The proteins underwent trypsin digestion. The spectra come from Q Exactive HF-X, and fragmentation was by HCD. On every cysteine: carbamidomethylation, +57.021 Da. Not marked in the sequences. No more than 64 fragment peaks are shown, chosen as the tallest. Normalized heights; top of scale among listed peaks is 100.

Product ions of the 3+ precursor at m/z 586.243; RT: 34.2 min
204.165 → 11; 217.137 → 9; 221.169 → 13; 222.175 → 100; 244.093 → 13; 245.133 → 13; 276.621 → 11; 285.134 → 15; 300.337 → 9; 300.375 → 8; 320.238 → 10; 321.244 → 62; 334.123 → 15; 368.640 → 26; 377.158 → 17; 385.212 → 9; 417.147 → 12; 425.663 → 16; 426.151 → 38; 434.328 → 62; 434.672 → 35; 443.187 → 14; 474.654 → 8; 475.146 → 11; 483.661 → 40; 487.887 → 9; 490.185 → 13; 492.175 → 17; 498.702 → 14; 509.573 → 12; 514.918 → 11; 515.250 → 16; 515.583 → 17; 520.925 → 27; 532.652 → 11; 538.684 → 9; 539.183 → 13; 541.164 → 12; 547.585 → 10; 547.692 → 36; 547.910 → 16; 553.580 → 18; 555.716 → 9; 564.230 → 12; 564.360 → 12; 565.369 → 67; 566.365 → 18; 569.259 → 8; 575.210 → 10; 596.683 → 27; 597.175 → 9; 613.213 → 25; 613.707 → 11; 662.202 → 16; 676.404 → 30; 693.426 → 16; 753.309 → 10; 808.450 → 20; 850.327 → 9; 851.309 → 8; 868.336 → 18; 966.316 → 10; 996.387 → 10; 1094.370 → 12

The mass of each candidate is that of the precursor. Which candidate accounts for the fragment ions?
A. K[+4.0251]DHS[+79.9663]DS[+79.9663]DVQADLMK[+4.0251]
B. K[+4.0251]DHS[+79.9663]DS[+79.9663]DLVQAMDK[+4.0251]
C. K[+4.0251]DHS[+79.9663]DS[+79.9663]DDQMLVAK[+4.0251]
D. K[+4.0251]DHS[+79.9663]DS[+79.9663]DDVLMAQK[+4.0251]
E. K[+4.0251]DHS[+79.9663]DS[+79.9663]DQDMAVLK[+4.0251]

K[+4.0251]DHS[+79.9663]DS[+79.9663]DDQMLVAK[+4.0251] (C). Matched b and y ions: 3 for A, 3 for B, 11 for C, 5 for D and 7 for E.

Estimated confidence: 0.99
Annotation: y2 222.175 | y3 321.244 | y4 434.328 | y5 565.369 | y6 693.426 | y7 808.450 | b3 385.212 | b5²⁺ 334.123 | b8²⁺ 532.652 | b9²⁺ 596.683 | b10²⁺ 662.202 | y2-H2O 204.165 | y6-NH3 676.404 | b5-H3PO4 569.259 | b5-H3PO4²⁺ 285.134 | b6-H3PO4²⁺ 368.640 | b7-H3PO4²⁺ 426.151 | b8-H3PO4 966.316 | b8-H3PO4²⁺ 483.661 | b9-H3PO4 1094.370 | b9-H3PO4²⁺ 547.692 | b10-H3PO4²⁺ 613.213 | parent-H3PO4³⁺ 553.580 | internal ML-CO 217.137 | internal DQ 244.093 | internal ML 245.133